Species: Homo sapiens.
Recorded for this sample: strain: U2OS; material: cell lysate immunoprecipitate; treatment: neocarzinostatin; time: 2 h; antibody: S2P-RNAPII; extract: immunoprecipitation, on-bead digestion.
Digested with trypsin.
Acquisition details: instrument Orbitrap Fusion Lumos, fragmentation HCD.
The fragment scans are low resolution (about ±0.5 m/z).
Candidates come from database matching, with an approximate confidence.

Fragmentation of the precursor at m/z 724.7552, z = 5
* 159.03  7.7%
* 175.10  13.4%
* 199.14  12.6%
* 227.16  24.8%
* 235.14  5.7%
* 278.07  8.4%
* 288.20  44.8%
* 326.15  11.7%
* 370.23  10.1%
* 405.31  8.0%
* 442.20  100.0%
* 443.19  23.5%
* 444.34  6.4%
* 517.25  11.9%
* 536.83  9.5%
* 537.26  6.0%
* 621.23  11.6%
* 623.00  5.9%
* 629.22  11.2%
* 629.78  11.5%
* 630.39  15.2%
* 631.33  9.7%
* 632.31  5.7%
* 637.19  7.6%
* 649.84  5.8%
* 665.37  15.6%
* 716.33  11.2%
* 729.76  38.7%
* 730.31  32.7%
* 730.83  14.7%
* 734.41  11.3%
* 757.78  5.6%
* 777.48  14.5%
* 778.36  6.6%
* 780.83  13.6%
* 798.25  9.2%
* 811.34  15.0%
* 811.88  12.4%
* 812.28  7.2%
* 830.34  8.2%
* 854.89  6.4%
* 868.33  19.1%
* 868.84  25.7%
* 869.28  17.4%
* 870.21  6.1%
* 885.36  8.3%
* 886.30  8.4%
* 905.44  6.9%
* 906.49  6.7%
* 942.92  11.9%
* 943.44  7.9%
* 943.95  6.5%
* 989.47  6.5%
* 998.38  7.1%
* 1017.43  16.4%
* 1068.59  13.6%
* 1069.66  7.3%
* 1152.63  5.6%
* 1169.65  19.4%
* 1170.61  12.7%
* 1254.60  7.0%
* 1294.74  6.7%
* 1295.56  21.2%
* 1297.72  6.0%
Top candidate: VARDPRFDDLSGEYNPEVFDKTYQFLNDIR (confidence 99%)
Chemical formula: C162H239N43O52
Calculated mass: 3618.7379 Da
Backbone bonds with an ion: 15 of 29
Protein match: Ribosomal RNA processing protein 36 homolog (RRP36, Q96EU6)
Organism: Homo sapiens
Measured neutral mass: 3618.740 Da
Fragment ions:
* 159.03  7.7% = n/a
* 175.10  13.4% = y1
* 199.14  12.6% = n/a
* 227.16  24.8% = n/a
* 235.14  5.7% = n/a
* 278.07  8.4% = n/a
* 288.20  44.8% = y2
* 326.15  11.7% = n/a
* 370.23  10.1% = n/a
* 405.31  8.0% = n/a
* 442.20  100.0% = b4
* 443.19  23.5% = b4 13C
* 444.34  6.4% = n/a
* 517.25  11.9% = y4
* 536.83  9.5% = b9²⁺
* 537.26  6.0% = n/a
* 621.23  11.6% = n/a
* 623.00  5.9% = n/a
* 629.22  11.2% = y15³⁺
* 629.78  11.5% = n/a
* 630.39  15.2% = y5
* 631.33  9.7% = n/a
* 632.31  5.7% = n/a
* 637.19  7.6% = n/a
* 649.84  5.8% = n/a
* 665.37  15.6% = b12²⁺
* 716.33  11.2% = n/a
* 729.76  38.7% = b13²⁺
* 730.31  32.7% = n/a
* 730.83  14.7% = n/a
* 734.41  11.3% = n/a
* 757.78  5.6% = n/a
* 777.48  14.5% = y6
* 778.36  6.6% = y6 13C
* 780.83  13.6% = n/a
* 798.25  9.2% = n/a
* 811.34  15.0% = b14²⁺
* 811.88  12.4% = n/a
* 812.28  7.2% = n/a
* 830.34  8.2% = n/a
* 854.89  6.4% = n/a
* 868.33  19.1% = n/a
* 868.84  25.7% = b15²⁺
* 869.28  17.4% = n/a
* 870.21  6.1% = n/a
* 885.36  8.3% = n/a
* 886.30  8.4% = n/a
* 905.44  6.9% = y7
* 906.49  6.7% = n/a
* 942.92  11.9% = y15²⁺
* 943.44  7.9% = n/a
* 943.95  6.5% = n/a
* 989.47  6.5% = n/a
* 998.38  7.1% = n/a
* 1017.43  16.4% = n/a
* 1068.59  13.6% = y8
* 1069.66  7.3% = y8 13C
* 1152.63  5.6% = y9-NH3
* 1169.65  19.4% = y9
* 1170.61  12.7% = y9 13C
* 1254.60  7.0% = b11-H2O
* 1294.74  6.7% = n/a
* 1295.56  21.2% = n/a
* 1297.72  6.0% = y10